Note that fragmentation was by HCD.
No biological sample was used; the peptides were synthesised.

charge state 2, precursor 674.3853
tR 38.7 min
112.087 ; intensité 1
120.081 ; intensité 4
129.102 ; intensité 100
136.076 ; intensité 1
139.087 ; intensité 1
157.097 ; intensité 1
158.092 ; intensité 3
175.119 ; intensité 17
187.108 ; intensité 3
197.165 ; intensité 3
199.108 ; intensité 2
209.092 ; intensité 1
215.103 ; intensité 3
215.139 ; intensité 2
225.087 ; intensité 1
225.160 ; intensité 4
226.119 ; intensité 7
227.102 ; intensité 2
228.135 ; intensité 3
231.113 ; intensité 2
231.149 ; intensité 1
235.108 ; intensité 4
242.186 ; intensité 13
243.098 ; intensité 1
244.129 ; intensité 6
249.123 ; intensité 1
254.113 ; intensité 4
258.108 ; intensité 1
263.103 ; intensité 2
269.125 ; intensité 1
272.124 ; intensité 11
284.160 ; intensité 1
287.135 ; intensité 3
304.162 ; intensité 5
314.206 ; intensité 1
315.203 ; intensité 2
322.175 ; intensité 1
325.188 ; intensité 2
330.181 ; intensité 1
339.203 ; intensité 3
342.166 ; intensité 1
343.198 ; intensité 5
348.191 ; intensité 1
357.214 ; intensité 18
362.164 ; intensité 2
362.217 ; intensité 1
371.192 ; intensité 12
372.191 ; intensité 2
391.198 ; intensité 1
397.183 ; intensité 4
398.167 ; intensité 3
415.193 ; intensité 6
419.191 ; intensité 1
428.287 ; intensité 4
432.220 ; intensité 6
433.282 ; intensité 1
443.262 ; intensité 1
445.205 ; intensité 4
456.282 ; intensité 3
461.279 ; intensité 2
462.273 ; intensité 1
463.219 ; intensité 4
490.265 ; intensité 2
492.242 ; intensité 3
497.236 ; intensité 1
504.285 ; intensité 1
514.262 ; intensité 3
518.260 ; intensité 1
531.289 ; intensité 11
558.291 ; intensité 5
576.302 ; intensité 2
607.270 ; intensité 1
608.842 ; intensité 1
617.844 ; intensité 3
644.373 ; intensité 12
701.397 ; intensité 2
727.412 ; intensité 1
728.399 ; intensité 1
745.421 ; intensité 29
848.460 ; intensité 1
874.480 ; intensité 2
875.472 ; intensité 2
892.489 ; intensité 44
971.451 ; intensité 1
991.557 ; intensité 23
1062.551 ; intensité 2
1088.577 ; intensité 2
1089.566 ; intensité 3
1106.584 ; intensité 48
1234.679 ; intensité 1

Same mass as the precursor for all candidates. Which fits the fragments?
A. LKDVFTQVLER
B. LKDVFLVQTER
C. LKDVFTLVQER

The answer is C.

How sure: firm, 99%
Fragment annotation: imm(R-NH3) 112.087; imm(F) 120.081; y1-NH3 158.092; y1 175.119; internal-DV-CO 187.108; internal-DV 215.103; internal-TL 215.139; b2-NH3 225.160; internal-VQ 228.135; internal-FT-H2O 231.113; b2 242.186; internal-KD 244.129; internal-FT 249.123; internal-QE 258.108; y2-NH3 287.135; y2 304.162; internal-TLV 314.206; internal-VFT-H2O 330.181; b3-H2O 339.203; internal-KDV 343.198; internal-VFT 348.191; b3 357.214; y3-NH3 415.193; a4 428.287; y3 432.220; b4 456.282; internal-VFTL 461.279; internal-DVFT 463.219; internal-KDVF 490.265; y4-NH3 514.262; y4 531.289; y10-H2O^2 608.842; y10^2 617.844; y5 644.373; y6-H2O 727.412; y6-NH3 728.399; y6 745.421; y7-H2O 874.480; y7 892.489; y8 991.557; y9-H2O 1088.577; y9-NH3 1089.566; y9 1106.584; y10 1234.679